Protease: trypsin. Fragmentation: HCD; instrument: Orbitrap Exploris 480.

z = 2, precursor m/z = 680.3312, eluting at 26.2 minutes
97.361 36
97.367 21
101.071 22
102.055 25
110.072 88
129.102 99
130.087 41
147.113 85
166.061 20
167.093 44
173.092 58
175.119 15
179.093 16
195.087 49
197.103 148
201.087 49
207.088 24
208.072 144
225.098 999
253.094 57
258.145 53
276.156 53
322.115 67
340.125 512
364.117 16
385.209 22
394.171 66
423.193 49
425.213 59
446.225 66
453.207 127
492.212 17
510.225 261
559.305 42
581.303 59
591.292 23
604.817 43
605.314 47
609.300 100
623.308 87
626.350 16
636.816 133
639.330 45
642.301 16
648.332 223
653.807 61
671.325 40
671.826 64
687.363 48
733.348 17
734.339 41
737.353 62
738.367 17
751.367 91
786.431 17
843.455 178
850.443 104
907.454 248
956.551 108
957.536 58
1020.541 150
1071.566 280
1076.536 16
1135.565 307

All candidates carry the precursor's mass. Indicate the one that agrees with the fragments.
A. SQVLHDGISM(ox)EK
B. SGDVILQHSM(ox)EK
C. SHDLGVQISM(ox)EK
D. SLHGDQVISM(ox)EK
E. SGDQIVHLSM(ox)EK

C, i.e. SHDLGVQISM(ox)EK. Number of matched b and y ions: 8 for A, 6 for B, 15 for C, 8 for D and 8 for E.

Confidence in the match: 0.99
Peak labels: 101.071 -> immonium Q, 102.055 -> immonium E, 110.072 -> immonium H, 129.102 -> y1-H2O, 130.087 -> y1-NH3, 147.113 -> y1, 197.103 -> a2, 207.088 -> b2-H2O, 225.098 -> b2, 253.094 -> HD internal, 258.145 -> y2-H2O, 276.156 -> y2, 322.115 -> b3-H2O, 340.125 -> b3, 364.117 -> SM(ox)E internal, 385.209 -> DLGV internal, 423.193 -> y3, 425.213 -> a4, 446.225 -> y4-CH4SO, 453.207 -> b4, 492.212 -> y4-H2O, 559.305 -> y5-CH4SO, 581.303 -> a6, 591.292 -> b6-H2O, 604.817 -> y11-CH4SO++, 605.314 -> y11-CH4SO++ M+1, 609.300 -> b6, 623.308 -> y5, 636.816 -> y11++, 648.332 -> precursor-CH4SO++, 671.325 -> precursor-H2O++, 671.826 -> precursor-NH3++, 687.363 -> y6-CH4SO, 733.348 -> y6-H2O, 734.339 -> y6-NH3, 737.353 -> b7, 751.367 -> y6, 786.431 -> y7-CH4SO, 843.455 -> y8-CH4SO, 850.443 -> b8, 907.454 -> y8, 1020.541 -> y9, 1071.566 -> y10-CH4SO, 1135.565 -> y10